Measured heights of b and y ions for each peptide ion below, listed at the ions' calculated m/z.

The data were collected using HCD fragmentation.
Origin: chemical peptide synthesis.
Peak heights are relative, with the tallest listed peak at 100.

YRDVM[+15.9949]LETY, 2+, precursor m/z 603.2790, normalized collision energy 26
m/z:182.081; relInt:48.0; ion:y1
m/z:283.129; relInt:77.0; ion:y2
m/z:320.172; relInt:2.0; ion:b2
m/z:341.155; relInt:14.0; ion:b5²⁺
m/z:397.697; relInt:8.0; ion:b6²⁺
m/z:412.171; relInt:3.0; ion:y3
m/z:435.199; relInt:2.0; ion:b3
m/z:462.218; relInt:11.0; ion:b7²⁺
m/z:512.742; relInt:27.0; ion:b8²⁺
m/z:534.267; relInt:8.0; ion:b4
m/z:681.302; relInt:41.0; ion:b5
m/z:794.387; relInt:41.0; ion:b6
m/z:923.429; relInt:100.0; ion:b7
m/z:1024.477; relInt:35.0; ion:b8

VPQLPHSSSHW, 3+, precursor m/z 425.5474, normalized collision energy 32
m/z:197.128; relInt:12.4; ion:b2
m/z:205.097; relInt:30.3; ion:y1
m/z:342.156; relInt:21.4; ion:y2
m/z:370.659; relInt:16.9; ion:y6²⁺
m/z:419.186; relInt:33.7; ion:y7²⁺
m/z:429.188; relInt:11.2; ion:y3
m/z:475.728; relInt:7.9; ion:y8²⁺
m/z:516.220; relInt:9.0; ion:y4
m/z:539.757; relInt:5.6; ion:y9²⁺
m/z:588.283; relInt:22.5; ion:y10²⁺
m/z:603.252; relInt:48.3; ion:y5
m/z:740.311; relInt:20.2; ion:y6
m/z:837.364; relInt:100.0; ion:y7
m/z:950.448; relInt:15.7; ion:y8

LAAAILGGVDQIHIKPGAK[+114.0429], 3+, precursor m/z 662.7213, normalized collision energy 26
m/z:185.128; relInt:20.0; ion:b2
m/z:256.166; relInt:22.0; ion:b3
m/z:261.156; relInt:6.0; ion:y1
m/z:327.203; relInt:32.0; ion:b4
m/z:440.287; relInt:21.0; ion:b5
m/z:486.267; relInt:12.0; ion:y4
m/z:553.371; relInt:6.0; ion:b6
m/z:610.841; relInt:4.0; ion:y10²⁺
m/z:614.362; relInt:10.0; ion:y5
m/z:688.886; relInt:20.0; ion:y12²⁺
m/z:717.397; relInt:100.0; ion:y13²⁺
m/z:727.446; relInt:3.0; ion:y6
m/z:773.939; relInt:98.0; ion:y14²⁺
m/z:830.481; relInt:36.0; ion:y15²⁺
m/z:864.505; relInt:7.0; ion:y7
m/z:865.999; relInt:24.0; ion:y16²⁺
m/z:901.518; relInt:36.0; ion:y17²⁺
m/z:937.036; relInt:8.0; ion:y18²⁺

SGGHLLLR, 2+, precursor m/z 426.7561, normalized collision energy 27
m/z:145.061; relInt:10.0; ion:b2
m/z:175.119; relInt:26.0; ion:y1
m/z:202.082; relInt:4.0; ion:b3
m/z:288.203; relInt:18.0; ion:y2
m/z:326.219; relInt:75.0; ion:y5²⁺
m/z:339.141; relInt:41.0; ion:b4
m/z:354.729; relInt:50.0; ion:y6²⁺
m/z:383.240; relInt:51.0; ion:y7²⁺
m/z:401.287; relInt:67.0; ion:y3
m/z:452.225; relInt:24.0; ion:b5
m/z:514.371; relInt:100.0; ion:y4
m/z:565.309; relInt:14.0; ion:b6
m/z:651.430; relInt:13.0; ion:y5
m/z:678.393; relInt:8.0; ion:b7
m/z:708.452; relInt:14.0; ion:y6
m/z:765.473; relInt:5.0; ion:y7

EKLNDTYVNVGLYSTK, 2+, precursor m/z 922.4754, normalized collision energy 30
m/z:147.113; relInt:21.8; ion:y1
m/z:248.160; relInt:29.9; ion:y2
m/z:258.145; relInt:34.5; ion:b2
m/z:335.193; relInt:75.9; ion:y3
m/z:371.229; relInt:82.8; ion:b3
m/z:485.272; relInt:11.5; ion:b4
m/z:498.256; relInt:60.9; ion:y4
m/z:600.299; relInt:42.5; ion:b5
m/z:611.340; relInt:17.2; ion:y5
m/z:617.309; relInt:4.6; ion:b11²⁺
m/z:668.361; relInt:100.0; ion:y6
m/z:701.346; relInt:4.6; ion:b6
m/z:767.430; relInt:32.2; ion:y7
m/z:849.423; relInt:4.6; ion:b15²⁺
m/z:857.954; relInt:18.4; ion:y15²⁺
m/z:864.410; relInt:17.2; ion:b7
m/z:881.473; relInt:94.2; ion:y8
m/z:963.478; relInt:19.5; ion:b8
m/z:980.541; relInt:75.9; ion:y9
m/z:1077.521; relInt:4.6; ion:b9
m/z:1143.604; relInt:63.2; ion:y10
m/z:1176.589; relInt:12.6; ion:b10
m/z:1233.611; relInt:9.2; ion:b11
m/z:1244.652; relInt:62.1; ion:y11
m/z:1346.695; relInt:4.6; ion:b12
m/z:1359.679; relInt:37.9; ion:y12
m/z:1473.722; relInt:55.2; ion:y13
m/z:1586.806; relInt:40.2; ion:y14
m/z:1596.790; relInt:3.4; ion:b14

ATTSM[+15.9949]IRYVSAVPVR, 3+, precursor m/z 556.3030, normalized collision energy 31
m/z:173.092; relInt:21.0; ion:b2
m/z:175.119; relInt:12.0; ion:y1
m/z:186.124; relInt:4.0; ion:y3²⁺
m/z:235.658; relInt:1.0; ion:y4²⁺
m/z:371.240; relInt:30.0; ion:y3
m/z:389.200; relInt:1.0; ion:b7²⁺
m/z:470.309; relInt:7.0; ion:y4
m/z:470.731; relInt:2.0; ion:b8²⁺
m/z:523.809; relInt:11.0; ion:y9²⁺
m/z:541.346; relInt:10.0; ion:y5
m/z:580.351; relInt:13.0; ion:y10²⁺
m/z:628.378; relInt:37.0; ion:y6
m/z:653.869; relInt:14.0; ion:y11²⁺
m/z:697.385; relInt:49.0; ion:y12²⁺
m/z:727.446; relInt:3.0; ion:y7
m/z:747.909; relInt:100.0; ion:y13²⁺
m/z:777.392; relInt:2.0; ion:b7
m/z:798.432; relInt:11.0; ion:y14²⁺
m/z:890.509; relInt:3.0; ion:y8
m/z:940.456; relInt:3.0; ion:b8
m/z:1039.524; relInt:1.0; ion:b9

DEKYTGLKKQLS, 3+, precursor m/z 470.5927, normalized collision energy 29
m/z:106.050; relInt:47.6; ion:y1
m/z:219.134; relInt:23.8; ion:y2
m/z:245.077; relInt:38.1; ion:b2
m/z:302.195; relInt:14.3; ion:y5²⁺
m/z:358.737; relInt:9.5; ion:y6²⁺
m/z:387.248; relInt:14.3; ion:y7²⁺
m/z:437.771; relInt:19.0; ion:y8²⁺
m/z:475.287; relInt:19.0; ion:y4
m/z:519.303; relInt:66.7; ion:y9²⁺
m/z:532.293; relInt:14.3; ion:b9²⁺
m/z:536.235; relInt:9.5; ion:b4
m/z:583.351; relInt:100.0; ion:y10²⁺
m/z:596.322; relInt:33.3; ion:b10²⁺
m/z:603.382; relInt:19.0; ion:y5
m/z:647.872; relInt:9.5; ion:y11²⁺
m/z:652.864; relInt:28.6; ion:b11²⁺
m/z:694.304; relInt:19.0; ion:b6